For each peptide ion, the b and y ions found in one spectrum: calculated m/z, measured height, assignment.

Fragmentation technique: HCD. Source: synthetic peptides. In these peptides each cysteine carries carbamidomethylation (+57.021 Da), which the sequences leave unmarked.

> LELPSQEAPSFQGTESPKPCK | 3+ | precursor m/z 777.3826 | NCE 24
147.113 21 y1
243.134 963 b2
356.218 275 b3
358.692 25 y6(2+)
404.196 98 y3
473.737 20 y8(2+)
502.247 40 y9(2+)
566.277 22 y10(2+)
629.344 48 y5
668.361 26 b6
716.376 59 y6
731.853 255 y13(2+)
767.372 193 y14(2+)
797.404 24 b7
831.893 124 y15(2+)
845.419 46 y7
868.441 35 b8
895.923 62 y16(2+)
939.439 123 y17(2+)
946.466 16 y8
987.965 999 y18(2+)
1003.488 71 y9
1044.507 130 y19(2+)
1109.028 21 y20(2+)
1131.546 19 y10
1462.699 59 y13
1533.737 12 y14

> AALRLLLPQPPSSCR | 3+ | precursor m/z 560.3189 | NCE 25
143.081 4 b2
175.119 4 y1
256.166 2 b3
263.179 1 b5(2+)
303.637 35 y5(2+)
319.721 25 b6(2+)
335.150 2 y2
352.163 785 y6(2+)
376.263 40 b7(2+)
412.267 8 b4
422.182 4 y3
424.789 120 b8(2+)
464.719 172 y8(2+)
488.819 87 b9(2+)
509.214 20 y4
521.261 36 y9(2+)
525.351 16 b5
537.345 17 b10(2+)
585.872 1 b11(2+)
606.266 252 y5
638.435 175 b6
703.319 999 y6
712.396 4 y12(2+)
751.519 839 b7
768.938 10 y13(2+)
804.456 3 y14(2+)
831.378 26 y7
848.572 6 b8
928.431 40 y8
976.630 311 b9
1041.515 2 y9

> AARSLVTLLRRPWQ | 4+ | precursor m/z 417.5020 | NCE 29
143.081 8 b2
147.076 176 y1
250.153 23 b5(2+)
299.183 23 b3
386.215 50 b4
428.251 69 y6(2+)
430.208 14 y3
484.793 160 y7(2+)
499.299 385 b5
508.976 64 y12(3+)
532.655 298 y13(3+)
535.317 999 y8(2+)
584.851 308 y9(2+)
598.367 32 b6
684.909 15 y11(2+)

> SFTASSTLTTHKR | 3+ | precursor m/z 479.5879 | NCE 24
175.119 18 y1
235.108 138 b2
303.214 10 y2
321.688 6 y5(2+)
336.155 33 b3
378.230 4 y6(2+)
428.754 10 y7(2+)
440.273 11 y3
472.270 47 y8(2+)
515.786 173 y9(2+)
541.320 21 y4
551.304 245 y10(2+)
601.828 999 y11(2+)
642.368 36 y5
675.362 22 y12(2+)
682.304 3 b7
755.452 18 y6
856.500 15 y7
943.532 10 y8
1030.564 14 y9

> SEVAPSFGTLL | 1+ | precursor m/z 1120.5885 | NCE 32
217.082 590 b2
245.186 90 y2
316.150 822 b3
387.187 299 b4
484.240 72 b5
550.324 142 y5
571.272 44 b6
718.341 86 b7
734.408 999 y7
775.362 41 b8
805.445 165 y8
876.410 57 b9
989.494 42 b10

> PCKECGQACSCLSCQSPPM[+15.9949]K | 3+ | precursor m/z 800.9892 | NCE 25
258.091 146 b2
386.186 143 b3
488.254 999 y4
515.228 131 b4
546.207 148 b9(2+)
575.286 290 y5
669.738 185 b11(2+)
726.280 122 b12(2+)
769.796 174 b13(2+)
863.375 204 y7
913.841 143 b15(2+)
950.407 613 y8
957.357 410 b16(2+)

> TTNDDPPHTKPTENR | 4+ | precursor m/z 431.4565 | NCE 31
203.103 131 b2
289.162 97 y2
308.656 127 y5(2+)
360.525 62 y9(3+)
392.876 610 y10(3+)
491.757 172 y8(2+)
519.252 41 y4
540.283 236 y9(2+)
588.810 999 y10(2+)
616.305 237 y5
646.323 51 y11(2+)
703.837 74 y12(2+)
845.448 90 y7

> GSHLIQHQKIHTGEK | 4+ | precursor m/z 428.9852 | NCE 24
145.061 158 b2
147.113 268 y1
282.120 297 b3
333.177 162 y3
359.865 265 y9(3+)
387.206 281 b7(2+)
395.204 226 b4
427.239 514 b11(3+)
434.225 416 y4
440.246 525 y11(3+)
460.921 109 b12(3+)
470.764 247 y8(2+)
477.940 757 y12(3+)
508.288 187 b5
522.943 594 b14(3+)
523.627 999 y13(3+)
539.294 556 y9(2+)
571.283 122 y5
603.323 157 y10(2+)
636.346 121 b6
640.355 128 b11(2+)

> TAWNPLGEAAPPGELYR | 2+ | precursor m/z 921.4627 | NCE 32
173.092 49 b2
175.119 40 y1
338.182 21 y2
359.171 105 b3
451.266 55 y3
473.214 120 b4
570.267 31 b5
580.309 8 y4
637.330 25 y5
683.351 25 b6
685.359 83 y13(2+)
734.383 74 y6
740.373 11 b7
742.381 6 y14(2+)
831.436 999 y7
869.415 20 b8
902.473 273 y8
940.452 18 b9
973.510 294 y9
1011.489 19 b10
1102.553 124 y10
1159.574 438 y11
1272.658 93 y12
1369.711 554 y13
1483.754 64 y14
1669.833 4 y15